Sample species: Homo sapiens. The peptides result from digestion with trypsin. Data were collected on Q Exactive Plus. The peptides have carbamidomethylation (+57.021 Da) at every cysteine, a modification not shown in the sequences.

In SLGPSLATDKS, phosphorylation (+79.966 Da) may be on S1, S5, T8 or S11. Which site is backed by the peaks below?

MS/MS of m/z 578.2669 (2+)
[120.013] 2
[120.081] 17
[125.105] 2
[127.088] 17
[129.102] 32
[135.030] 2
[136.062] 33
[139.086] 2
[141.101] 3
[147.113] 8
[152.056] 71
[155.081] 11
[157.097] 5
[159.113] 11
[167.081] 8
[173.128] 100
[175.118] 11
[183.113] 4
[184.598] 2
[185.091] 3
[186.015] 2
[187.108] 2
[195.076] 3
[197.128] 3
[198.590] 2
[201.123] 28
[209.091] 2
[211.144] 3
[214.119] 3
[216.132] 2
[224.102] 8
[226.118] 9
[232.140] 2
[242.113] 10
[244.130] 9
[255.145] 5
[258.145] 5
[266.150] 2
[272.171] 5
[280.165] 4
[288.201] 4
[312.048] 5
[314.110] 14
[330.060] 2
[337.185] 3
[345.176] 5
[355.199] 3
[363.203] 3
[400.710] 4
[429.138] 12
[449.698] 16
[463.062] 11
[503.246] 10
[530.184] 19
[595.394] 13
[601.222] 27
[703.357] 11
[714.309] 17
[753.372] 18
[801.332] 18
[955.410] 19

For y1 at 186.015, y2 at 314.110 and y3 at 429.138, S11 gives a match and placement on T8 gives none. Take y4 at 530.184, y5 at 601.222 and y6 at 714.309: this evidence fits S11 and not S5. Ion(s) b2 at 201.123, y4 at 530.184 and y5 at 601.222: match for S11, no match for S1. Site = S11; peptide = SLGPSLATDKS[Phospho].

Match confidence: 0.99
Peak identities:
186.015 → y1 +S[Phospho]
314.110 → y2 +K
429.138 → y3 +D
530.184 → y4 +T
601.222 → y5 +A
714.309 → y6 +L
801.332 → y7 +S
449.698 → y8^2+ +P
955.410 → y9 +G
201.123 → b2 +SL
258.145 → b3 +G
355.199 → b4 +P
216.132 → y2-H3PO4
503.246 → y5-H3PO4
703.357 → y7-H3PO4
400.710 → y8-H3PO4^2+
183.113 → b2-H2O
337.185 → b4-H2O
173.128 → a2
127.088 → internal-GP-CO
155.081 → internal-GP
157.097 → internal-PS-CO
167.081 → internal-PS-H2O
185.091 → internal-PS
224.102 → internal-GPS-H2O
242.113 → internal-GPS
244.130 → internal-DK
345.176 → internal-TDK